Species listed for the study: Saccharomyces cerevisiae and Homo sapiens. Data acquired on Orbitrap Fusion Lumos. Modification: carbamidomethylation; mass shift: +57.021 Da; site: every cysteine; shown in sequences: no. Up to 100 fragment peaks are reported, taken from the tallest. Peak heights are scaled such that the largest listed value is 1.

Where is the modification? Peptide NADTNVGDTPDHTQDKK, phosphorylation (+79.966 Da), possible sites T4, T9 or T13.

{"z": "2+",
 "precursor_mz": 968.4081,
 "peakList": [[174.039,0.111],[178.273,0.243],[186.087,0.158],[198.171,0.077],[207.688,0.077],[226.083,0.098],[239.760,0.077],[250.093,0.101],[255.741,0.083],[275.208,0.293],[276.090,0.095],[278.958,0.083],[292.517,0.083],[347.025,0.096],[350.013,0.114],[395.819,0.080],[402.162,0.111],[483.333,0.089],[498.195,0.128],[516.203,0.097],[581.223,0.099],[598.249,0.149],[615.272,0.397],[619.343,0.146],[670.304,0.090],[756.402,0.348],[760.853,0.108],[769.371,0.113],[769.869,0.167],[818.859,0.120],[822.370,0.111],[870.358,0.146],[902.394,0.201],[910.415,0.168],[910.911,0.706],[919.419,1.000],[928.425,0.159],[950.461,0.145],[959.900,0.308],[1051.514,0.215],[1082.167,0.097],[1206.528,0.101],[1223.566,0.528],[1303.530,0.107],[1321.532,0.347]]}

T9 bears the modification, and the peptide is NADTNVGDT(+79.97)PDHTQDKK. When tested against y5 at 619.343 and y6 at 756.402, the placement at T9 holds and the placement at T13 does not. There is a fit between b4 at 402.162, b6 at 615.272 and y11 at 1321.532 and T9, and none between b4 at 402.162, b6 at 615.272 and y11 at 1321.532 and T4.

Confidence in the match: 0.98
Marked peaks:
- b2, 186.09
- y2, 275.21
- b4, 402.16
- b5-H2O, 498.20
- b5, 516.20
- b6-NH3, 598.25
- b6, 615.27
- y5, 619.34
- y6, 756.40
- y14-H3PO4++, 769.37
- y14-H3PO4++ isotope, 769.87
- b9-H3PO4, 870.36
- parent-H3PO4++, 919.42
- y8-H2O, 950.46
- parent-NH3++, 959.90
- y9-H3PO4, 1051.51
- y11-H3PO4, 1223.57
- y11-H2O, 1303.53
- y11, 1321.53